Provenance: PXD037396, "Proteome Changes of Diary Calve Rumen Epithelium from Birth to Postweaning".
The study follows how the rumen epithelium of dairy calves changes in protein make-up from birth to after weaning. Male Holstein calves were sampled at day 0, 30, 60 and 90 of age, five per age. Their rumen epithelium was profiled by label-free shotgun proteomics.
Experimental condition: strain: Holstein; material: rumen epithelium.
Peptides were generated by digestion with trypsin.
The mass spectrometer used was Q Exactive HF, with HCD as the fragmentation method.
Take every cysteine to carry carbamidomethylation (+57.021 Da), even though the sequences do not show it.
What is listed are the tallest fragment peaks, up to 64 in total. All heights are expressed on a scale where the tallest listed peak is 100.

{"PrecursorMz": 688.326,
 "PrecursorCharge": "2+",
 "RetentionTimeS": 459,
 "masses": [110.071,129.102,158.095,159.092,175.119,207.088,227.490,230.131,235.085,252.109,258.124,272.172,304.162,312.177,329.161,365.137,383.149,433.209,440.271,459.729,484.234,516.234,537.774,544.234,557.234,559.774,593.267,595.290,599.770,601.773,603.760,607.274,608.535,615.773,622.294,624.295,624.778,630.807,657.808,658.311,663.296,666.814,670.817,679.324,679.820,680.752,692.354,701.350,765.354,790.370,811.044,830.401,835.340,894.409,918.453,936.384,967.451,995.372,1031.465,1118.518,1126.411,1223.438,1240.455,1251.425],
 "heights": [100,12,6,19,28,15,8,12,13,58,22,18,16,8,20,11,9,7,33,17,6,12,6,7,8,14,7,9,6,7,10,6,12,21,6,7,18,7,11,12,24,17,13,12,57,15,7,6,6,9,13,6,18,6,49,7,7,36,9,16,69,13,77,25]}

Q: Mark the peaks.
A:
  440.271 y3+
  692.354 y5+
  918.453 y7+
  459.729 y7++
  559.774 y9++
  595.290 y10++
  258.124 b2+
  329.161 b3+
  936.384 b8+
  129.102 y1-H2O+
  230.131 a2+
  679.324 p-H2O++
  679.820 p-NH3++
  110.071 immonium H
  159.092 immonium W

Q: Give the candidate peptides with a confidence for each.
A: WAAEPEHDHRK - 99%
Probably mixed in: HNMCGDTEEER, charge 2, m/z 689.26; its peaks: y1+ 175.119, b2+ 252.109, y2+ 304.162, b3+ 383.149, y5+ 663.296, y7+ 835.340, y8+ 995.372, y9+ 1126.411, y10+ 1240.455